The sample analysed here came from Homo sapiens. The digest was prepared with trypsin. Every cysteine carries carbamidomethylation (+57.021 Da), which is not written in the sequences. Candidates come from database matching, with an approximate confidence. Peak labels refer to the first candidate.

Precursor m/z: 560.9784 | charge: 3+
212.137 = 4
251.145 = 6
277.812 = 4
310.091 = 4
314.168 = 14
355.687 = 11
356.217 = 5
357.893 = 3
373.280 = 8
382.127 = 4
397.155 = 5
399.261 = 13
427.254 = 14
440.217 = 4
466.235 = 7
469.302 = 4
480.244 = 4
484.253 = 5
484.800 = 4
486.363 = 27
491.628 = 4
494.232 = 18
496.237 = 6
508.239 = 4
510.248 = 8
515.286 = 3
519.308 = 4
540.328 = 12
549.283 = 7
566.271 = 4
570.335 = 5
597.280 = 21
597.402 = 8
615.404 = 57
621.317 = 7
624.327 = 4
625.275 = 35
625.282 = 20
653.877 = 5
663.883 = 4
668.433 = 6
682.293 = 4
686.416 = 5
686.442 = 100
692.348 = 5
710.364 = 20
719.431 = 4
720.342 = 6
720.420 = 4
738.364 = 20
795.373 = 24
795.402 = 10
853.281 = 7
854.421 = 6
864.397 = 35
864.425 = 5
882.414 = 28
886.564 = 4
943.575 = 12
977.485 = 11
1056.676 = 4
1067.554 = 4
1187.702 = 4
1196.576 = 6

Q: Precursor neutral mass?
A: 1679.913 Da, calculated as (m/z − 1.00728) × 3.

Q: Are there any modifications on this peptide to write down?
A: No, none to report.

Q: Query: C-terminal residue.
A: It is lysine (K).

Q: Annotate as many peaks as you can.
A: 373.280: y3+, 486.363: y4+, 615.404: y5+, 686.442: y6+, 886.564: y8+, 943.575: y9+, 1056.676: y10+, 1187.702: y11+, 719.431: y13++, 494.232: b5+, 625.275: b6+, 738.364: b7+, 795.373: b8+, 882.414: b9+, 597.402: y5-H2O+, 668.433: y6-H2O+, 653.877: y12-H2O++, 720.342: b7-H2O+, 864.397: b9-H2O+, 977.485: b10-H2O+, 597.280: a6+, 710.364: a7+, 854.421: a9+, 314.168: int. LAE, 356.217: int. EIL, 427.254: int. LAEI, 469.302: int. EILL

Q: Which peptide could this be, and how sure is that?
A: DGALHMIGSLAEILLK
Chance of being right: 99%

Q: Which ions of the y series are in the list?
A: y3, y4, y5, y6, y8, y9, y10, y11 and y13.

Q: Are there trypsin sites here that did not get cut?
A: Zero.